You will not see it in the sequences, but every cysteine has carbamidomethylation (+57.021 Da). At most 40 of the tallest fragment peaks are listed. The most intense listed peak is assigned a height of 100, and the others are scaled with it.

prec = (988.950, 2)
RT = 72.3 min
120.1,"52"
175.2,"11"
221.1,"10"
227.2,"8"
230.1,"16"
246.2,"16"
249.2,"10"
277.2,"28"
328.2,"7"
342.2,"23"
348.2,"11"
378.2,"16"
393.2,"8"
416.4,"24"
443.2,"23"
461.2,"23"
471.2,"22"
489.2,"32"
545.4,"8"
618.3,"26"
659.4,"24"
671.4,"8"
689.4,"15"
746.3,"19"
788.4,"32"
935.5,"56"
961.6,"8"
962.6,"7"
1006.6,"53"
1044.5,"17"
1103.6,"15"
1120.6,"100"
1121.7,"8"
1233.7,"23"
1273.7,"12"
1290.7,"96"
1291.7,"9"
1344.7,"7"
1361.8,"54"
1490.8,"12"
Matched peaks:
mz,ion
788.4,y6
328.2,b3
659.4,y11-18^2
961.6,a9
120.1,imm(F)
ID: TPELSNEAFEAMFEFSK
Reliability: low, 60%
Other possibilities: FQPNEQLCEQVDTGVGR [very low, 20%]; another sequence or form [very low, 20%]
The fragments do not clearly separate these candidates.

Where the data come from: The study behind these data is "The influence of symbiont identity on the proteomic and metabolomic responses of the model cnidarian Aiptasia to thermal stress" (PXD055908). Species: Exaiptasia diaphana. The sample: material: host tissue fraction (symbionts removed). Cleavage enzyme: trypsin. Fragmentation by HCD; spectra measured on Orbitrap Fusion Lumos. Fragment masses are of low resolution, good to about 0.5 m/z.